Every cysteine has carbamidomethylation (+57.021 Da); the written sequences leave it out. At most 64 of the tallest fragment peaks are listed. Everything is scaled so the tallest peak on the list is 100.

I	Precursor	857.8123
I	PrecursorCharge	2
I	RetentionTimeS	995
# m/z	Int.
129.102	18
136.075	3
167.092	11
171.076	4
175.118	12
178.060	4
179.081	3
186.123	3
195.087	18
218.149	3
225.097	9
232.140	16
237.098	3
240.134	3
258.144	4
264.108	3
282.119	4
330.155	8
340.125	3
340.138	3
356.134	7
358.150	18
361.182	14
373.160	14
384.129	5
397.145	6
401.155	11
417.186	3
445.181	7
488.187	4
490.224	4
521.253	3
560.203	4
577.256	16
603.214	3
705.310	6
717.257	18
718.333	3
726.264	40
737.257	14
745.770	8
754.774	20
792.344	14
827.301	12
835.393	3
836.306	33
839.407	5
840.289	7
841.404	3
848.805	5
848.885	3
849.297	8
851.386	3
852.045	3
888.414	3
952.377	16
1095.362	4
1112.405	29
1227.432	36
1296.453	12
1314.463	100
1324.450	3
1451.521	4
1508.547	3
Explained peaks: 175.118 (y1+ +R), 232.140 (y2+ +G), 361.182 (y3+ +E), 490.224 (y4+ +E), 577.256 (y5+ +S), 705.310 (y6+ +Q), 792.344 (y7+ +S), 952.377 (y8+ +C), 1112.405 (y9+ +C), 1227.432 (y10+ +D), 1314.463 (y11+ +S), 1451.521 (y12+ +H), 726.264 (y12++), 1508.547 (y13+ +G), 754.774 (y13++), 401.155 (b3+ +[Carbamyl]-YGH), 488.187 (b4+ +S), 603.214 (b5+ +D), 1296.453 (y11-H2O+), 717.257 (y12-H2O++), 745.770 (y13-H2O++), 179.081 (a1+), 373.160 (a3+), 848.805 (p-H2O++), 849.297 (p-NH3++), 167.092 (int GH-CO), 195.087 (int GH), 225.097 (int HS), 264.108 (int GHS-H2O), 282.119 (int GHS), 340.125 (int HSD), 397.145 (int GHSD), 136.075 (imm(Y))
Candidate: [Carbamyl]-YGHSDCCSQSEEGR
Reliability: 0.99
Molecular formula: C64H95N23O29S2
Calculated mass: 1713.6107 Da
Protein: Alpha-fetoprotein (AFP, P02771)
Order not fixed by the main ion series: none

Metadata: Organism(s): Homo sapiens. The sample: clinical group: histologically normal; time: fetal; material: testis; extract: basic reversed-phase peptide fractionation; method: basic reversed-phase fractionation, LTQ Orbitrap Elite; fraction: 14. Proteins were digested with trypsin. Fragmentation = HCD.